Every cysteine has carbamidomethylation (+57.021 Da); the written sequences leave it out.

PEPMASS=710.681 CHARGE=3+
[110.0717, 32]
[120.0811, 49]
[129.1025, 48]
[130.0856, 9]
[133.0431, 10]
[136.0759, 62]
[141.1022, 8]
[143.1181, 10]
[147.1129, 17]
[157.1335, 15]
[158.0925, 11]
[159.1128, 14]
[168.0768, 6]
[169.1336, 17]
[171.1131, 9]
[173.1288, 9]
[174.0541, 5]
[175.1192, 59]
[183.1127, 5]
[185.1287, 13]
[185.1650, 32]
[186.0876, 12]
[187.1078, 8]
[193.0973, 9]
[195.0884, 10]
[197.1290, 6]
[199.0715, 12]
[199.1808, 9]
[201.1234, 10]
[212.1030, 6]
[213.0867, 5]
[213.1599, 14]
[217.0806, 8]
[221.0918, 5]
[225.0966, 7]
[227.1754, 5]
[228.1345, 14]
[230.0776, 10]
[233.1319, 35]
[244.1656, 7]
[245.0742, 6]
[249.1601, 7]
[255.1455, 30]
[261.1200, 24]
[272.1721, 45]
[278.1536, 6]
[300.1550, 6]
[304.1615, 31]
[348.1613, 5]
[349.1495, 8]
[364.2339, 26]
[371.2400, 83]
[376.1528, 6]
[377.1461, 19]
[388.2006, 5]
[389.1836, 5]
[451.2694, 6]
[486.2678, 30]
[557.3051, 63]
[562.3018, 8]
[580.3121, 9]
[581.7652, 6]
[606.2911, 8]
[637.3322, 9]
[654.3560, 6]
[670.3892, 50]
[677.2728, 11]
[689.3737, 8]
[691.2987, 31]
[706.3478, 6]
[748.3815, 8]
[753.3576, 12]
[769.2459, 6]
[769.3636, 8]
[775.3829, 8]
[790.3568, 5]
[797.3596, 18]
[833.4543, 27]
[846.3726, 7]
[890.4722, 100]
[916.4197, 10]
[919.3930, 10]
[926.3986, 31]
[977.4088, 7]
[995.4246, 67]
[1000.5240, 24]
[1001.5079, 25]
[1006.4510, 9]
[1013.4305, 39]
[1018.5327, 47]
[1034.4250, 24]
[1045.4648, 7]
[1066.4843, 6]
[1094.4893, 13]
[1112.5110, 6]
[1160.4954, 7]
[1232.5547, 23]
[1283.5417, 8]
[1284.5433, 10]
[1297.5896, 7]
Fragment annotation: 175.12 -> y1 +R | 272.17 -> y2 +P | 371.24 -> y3 +V | 486.27 -> y4 +D | 557.31 -> y5 +A | 670.39 -> y6 +L | 833.45 -> y7 +Y | 890.47 -> y8 +G | 1018.53 -> y9 +Q | 227.18 -> b2 +II | 364.23 -> b3 +H | 451.27 -> b4 +S | 580.31 -> b5 +E | 637.33 -> b6 +G | 797.36 -> b7 +C | 926.40 -> b8 +E | 1013.43 -> b9 +S | 1112.51 -> b10 +V | 1297.59 -> b12 +QG | 158.09 -> y1-NH3 | 255.15 -> y2-NH3 | 1000.52 -> y9-H2O | 1001.51 -> y9-NH3 | 562.30 -> b5-H2O | 995.42 -> b9-H2O | 1094.49 -> b10-H2O | 199.18 -> a2 | 769.36 -> a7 | 157.13 -> internal-LA-CO | 159.11 -> internal-SV-CO | 169.13 -> internal-VP-CO | 185.13 -> internal-LA | 186.09 -> internal-QG | 187.11 -> internal-SV | 193.10 -> internal-GY-CO | 197.13 -> internal-VP | 199.07 -> internal-SE-H2O | 217.08 -> internal-SE | 221.09 -> internal-GY | 225.10 -> internal-HS | 228.13 -> internal-VQ | 300.16 -> internal-LAD | 349.15 -> internal-QGY | 110.07 -> imm(H) | 133.04 -> imm(C(cam)) | 136.08 -> imm(Y)
Rank 1: IIHSEGCESVQGYLADVPR - 0.99
Molecular formula: C91H144N26O31S
Calculated mass: 2129.0212 Da
Matched intensity: 63%
Cleavages seen: 17 of 18
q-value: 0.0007
Taxon: Spodoptera frugiperda
Precursor neutral mass: 2129.021 Da

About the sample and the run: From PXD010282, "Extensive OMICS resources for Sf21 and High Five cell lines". The study covers Spodoptera frugiperda and Trichoplusia ni. Sample conditions: strain: Sf21; material: cells; extract: tryptic peptides, high pH reversed-phase prefractionated; method: MaxQuant Andromeda peak list, HCD FTMS. The enzyme used for digestion was trypsin. The software merged each recognised isotope cluster into one peak at charge 1.